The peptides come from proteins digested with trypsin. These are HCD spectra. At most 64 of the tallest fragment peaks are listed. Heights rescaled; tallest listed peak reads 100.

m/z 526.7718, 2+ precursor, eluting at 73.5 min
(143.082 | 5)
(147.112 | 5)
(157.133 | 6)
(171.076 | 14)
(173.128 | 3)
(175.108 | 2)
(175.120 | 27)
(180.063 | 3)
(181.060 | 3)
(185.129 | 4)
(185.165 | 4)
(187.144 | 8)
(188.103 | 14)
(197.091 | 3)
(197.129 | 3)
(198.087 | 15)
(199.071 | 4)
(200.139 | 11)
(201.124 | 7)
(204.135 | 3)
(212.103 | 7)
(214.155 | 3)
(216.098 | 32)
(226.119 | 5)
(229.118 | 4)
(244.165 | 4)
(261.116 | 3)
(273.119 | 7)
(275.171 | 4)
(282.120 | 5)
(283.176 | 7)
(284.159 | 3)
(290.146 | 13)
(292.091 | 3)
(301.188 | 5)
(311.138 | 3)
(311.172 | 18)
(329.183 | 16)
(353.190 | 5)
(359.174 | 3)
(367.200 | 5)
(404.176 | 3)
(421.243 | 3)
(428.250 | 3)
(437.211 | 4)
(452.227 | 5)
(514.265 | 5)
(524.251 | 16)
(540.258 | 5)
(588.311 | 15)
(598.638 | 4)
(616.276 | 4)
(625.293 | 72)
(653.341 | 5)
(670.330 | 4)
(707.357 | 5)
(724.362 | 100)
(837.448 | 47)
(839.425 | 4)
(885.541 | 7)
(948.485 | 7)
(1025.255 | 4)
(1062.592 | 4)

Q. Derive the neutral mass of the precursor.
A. Mass (neutral) 1051.529 Da, computed as (m/z − 1.00728) × 2.

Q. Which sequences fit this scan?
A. NTIVTSFN(+0.98)R
Assignment confidence: 0.99

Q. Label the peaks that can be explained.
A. {"y1": 175.12, "y2": 290.15, "y3": 437.21, "y4": 524.25, "y5": 625.29, "y6": 724.36, "y7": 837.45, "b2": 216.10, "b3": 329.18, "b4": 428.25, "y2-17": 273.12, "b2-18": 198.09, "b2-17": 199.07, "b3-18": 311.17, "a2": 188.10, "a3": 301.19, "VT-28 internal": 173.13, "VT internal": 201.12}

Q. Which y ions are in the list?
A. y1, y2, y3, y4, y5, y6 and y7.